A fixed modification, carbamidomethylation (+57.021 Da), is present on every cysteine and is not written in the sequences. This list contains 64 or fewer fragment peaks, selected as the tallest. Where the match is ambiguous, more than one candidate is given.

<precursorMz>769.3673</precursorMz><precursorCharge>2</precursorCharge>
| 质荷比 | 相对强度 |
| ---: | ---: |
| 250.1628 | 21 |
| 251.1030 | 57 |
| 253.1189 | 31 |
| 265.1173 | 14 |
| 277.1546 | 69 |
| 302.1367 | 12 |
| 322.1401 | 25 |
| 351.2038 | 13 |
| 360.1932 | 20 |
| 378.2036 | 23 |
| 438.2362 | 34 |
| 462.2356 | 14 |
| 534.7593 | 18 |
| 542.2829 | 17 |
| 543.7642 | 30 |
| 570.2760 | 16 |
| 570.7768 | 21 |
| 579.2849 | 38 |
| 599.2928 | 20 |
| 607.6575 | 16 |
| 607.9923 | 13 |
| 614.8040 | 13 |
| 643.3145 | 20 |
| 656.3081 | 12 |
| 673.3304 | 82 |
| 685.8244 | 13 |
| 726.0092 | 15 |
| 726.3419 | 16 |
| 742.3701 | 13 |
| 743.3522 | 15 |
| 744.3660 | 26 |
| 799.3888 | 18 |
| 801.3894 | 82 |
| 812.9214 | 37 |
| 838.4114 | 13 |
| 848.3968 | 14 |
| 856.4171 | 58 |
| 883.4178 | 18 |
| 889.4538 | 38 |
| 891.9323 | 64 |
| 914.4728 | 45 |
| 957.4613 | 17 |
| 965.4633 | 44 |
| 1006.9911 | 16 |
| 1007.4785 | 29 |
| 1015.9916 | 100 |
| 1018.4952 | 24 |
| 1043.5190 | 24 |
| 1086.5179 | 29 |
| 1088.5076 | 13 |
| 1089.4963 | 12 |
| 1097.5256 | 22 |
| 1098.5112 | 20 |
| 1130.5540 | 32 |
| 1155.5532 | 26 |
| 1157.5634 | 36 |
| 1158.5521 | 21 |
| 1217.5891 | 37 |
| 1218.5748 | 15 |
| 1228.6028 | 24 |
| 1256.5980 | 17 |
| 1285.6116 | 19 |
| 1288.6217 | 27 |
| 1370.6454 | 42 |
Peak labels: 253.1189 [y2+] | 302.1367 [internal TEA] | 462.2356 [b4+] | 534.7593 [b10-H2O++] | 543.7642 [b10++] | 570.2760 [b11-H2O++] | 570.7768 [b11-NH3++] | 579.2849 [b11++] | 599.2928 [b5+] | 614.8040 [b12++] | 643.3145 [b13++] | 656.3081 [b6+] | 743.3522 [b7+] | 838.4114 [b8-H2O+] | 856.4171 [b8+] | 957.4613 [b9+] | 1086.5179 [b10+] | 1157.5634 [b11+] | 1228.6028 [b12+] | 1285.6116 [b13+]
Top hit: YANLHGSITEAAGAY
How sure: 99%
Could also be: -
Modified residues: none
Elemental formula: C68H100N18O23
Theoretical neutral mass: 1536.7209 Da
Precursor mass error: -0.5 ppm
Intensity explained: 26%
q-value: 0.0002
From protein: 3-methyl-2-oxobutanoate hydroxymethyltransferase (panB, Q1DAN9)
Location: 236-250
Taxon: Myxococcus xanthus
Termini: one end was not made by the enzyme
Residues the ladder does not order: Y1-L4, A14-Y15

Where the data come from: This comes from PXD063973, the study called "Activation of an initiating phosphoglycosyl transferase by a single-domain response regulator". Source organism: Myxococcus xanthus DK 1622. Recorded for this sample: strain: DK1622 background; material: cells. Digestion was done with trypsin. Run on Orbitrap Exploris 480, fragmented with HCD.